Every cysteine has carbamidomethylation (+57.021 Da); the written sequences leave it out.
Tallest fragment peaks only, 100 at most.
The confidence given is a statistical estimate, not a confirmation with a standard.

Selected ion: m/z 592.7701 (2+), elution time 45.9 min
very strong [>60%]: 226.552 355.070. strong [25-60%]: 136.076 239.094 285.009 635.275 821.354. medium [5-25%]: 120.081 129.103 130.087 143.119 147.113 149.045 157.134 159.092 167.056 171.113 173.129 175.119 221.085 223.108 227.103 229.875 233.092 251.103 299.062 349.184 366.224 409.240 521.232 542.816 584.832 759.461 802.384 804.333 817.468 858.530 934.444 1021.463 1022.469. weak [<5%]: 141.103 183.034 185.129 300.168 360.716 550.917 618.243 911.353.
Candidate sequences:
- YSLWNGDSSR	secure, 99%
Theoretical neutral mass: 1183.5258 Da; Mass error: -0.1 ppm; Bond coverage: 7 of 9; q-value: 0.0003; Neutral mass: 1183.526 Da; Residues the ladder does not order: G6-D7
Annotated peaks: 136.08: immonium Y; 159.09: immonium W; 175.12: y1; 223.11: a2; 233.09: b2-18; 251.10: b2; 349.18: y3; 521.23: y5; 618.24: y6-17; 635.28: y6; 804.33: y7-17; 821.35: y7; 934.44: y8; 1021.46: y9; 1022.47: y9 isotope

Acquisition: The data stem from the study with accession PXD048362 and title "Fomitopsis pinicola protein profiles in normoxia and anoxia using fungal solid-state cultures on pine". Sample from Fomitopsis pinicola. Enzymatic digestion was performed using trypsin. These spectra were measured on Orbitrap Exploris 480.